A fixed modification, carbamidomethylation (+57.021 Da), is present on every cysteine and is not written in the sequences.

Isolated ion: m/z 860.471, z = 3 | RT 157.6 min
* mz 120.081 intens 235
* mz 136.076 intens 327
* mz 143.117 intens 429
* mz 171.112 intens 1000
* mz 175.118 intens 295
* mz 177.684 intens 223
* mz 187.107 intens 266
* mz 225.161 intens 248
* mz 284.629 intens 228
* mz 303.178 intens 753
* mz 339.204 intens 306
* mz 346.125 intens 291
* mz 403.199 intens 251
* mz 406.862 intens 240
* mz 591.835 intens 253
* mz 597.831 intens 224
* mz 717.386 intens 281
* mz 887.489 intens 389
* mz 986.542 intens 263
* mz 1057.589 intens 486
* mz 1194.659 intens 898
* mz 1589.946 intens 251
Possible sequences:
1. VAVSVSEELGTTLVHAVAVTVVDGAR | good, 90%
Modified residues: none
Elemental formula: C112H191N31O38
Monoisotopic mass: 2578.3966 Da
Intensity explained: 69%
Bonds covered: 7 of 25
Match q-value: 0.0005
From protein: A kinase-anchoring proteins AKAP-5 and AKAP-12 calmodulin (CaM)-binding domain-containing protein (AKAP12, A0ABI7Y1Y1)
Neutral mass: 2578.391 Da
Annotation: 143.117 = a2, 171.112 = b2, 175.118 = y1, 187.107 = int(VS), 303.178 = y3, 339.204 = b4-H2O, 346.125 = int(SEE), 597.831 = y12^2, 717.386 = y7, 887.489 = y9, 1057.589 = y11, 1194.659 = y12

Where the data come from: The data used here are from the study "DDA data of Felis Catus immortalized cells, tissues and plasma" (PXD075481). Source species: Felis catus. Conditions of this sample: material: brain tissue; health: healthy. For digestion, trypsin was used. Fragmentation was carried out by HCD, with Q Exactive HF as the instrument.